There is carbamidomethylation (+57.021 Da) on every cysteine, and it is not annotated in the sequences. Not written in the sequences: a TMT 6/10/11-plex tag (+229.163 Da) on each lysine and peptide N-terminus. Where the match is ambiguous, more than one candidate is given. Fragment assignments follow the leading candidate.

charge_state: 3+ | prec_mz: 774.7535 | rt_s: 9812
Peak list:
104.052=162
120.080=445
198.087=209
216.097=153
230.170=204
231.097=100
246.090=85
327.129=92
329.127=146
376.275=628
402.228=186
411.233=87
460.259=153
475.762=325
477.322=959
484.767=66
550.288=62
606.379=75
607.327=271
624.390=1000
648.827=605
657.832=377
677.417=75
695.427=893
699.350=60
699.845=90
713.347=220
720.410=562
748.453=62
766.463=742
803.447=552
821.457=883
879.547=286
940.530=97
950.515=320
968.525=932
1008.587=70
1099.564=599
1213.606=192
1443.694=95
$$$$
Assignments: 376.275: y1; 477.322: y2; 624.390: y3; 695.427: y4; 766.463: y5; 879.547: y6; 1008.587: y7; 460.259: b2; 607.327: b3; 720.410: b4; 821.457: b5; 968.525: b6; 1099.564: b7; 1213.606: b8; 1443.694: b10; 606.379: y3-H2O; 677.417: y4-H2O; 748.453: y5-H2O; 803.447: b5-H2O; 950.515: b6-H2O; 940.530: a6; 198.087: internal-NT-H2O; 216.097: internal-NT; 231.097: internal-TE; 246.090: internal-MN; 104.052: immonium M; 120.080: immonium F; 230.170: intact tag
Sequences that fit:
1. TEFLTFMNTELAAFTK (prob. 0.99)
Chemical formula: C102[13C]8H170N20[15N]2O30S; Bond coverage: 14 of 15; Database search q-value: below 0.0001; Taxon: Felis catus; Precursor neutral mass: 2321.239 Da; Residues whose order the peaks leave open: T1-E2

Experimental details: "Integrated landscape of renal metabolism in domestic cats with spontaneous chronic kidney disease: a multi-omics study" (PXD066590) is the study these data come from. Sample species: Felis catus. Experimental condition: material: kidney cortex. Digest: trypsin. Measured on Orbitrap Fusion Lumos.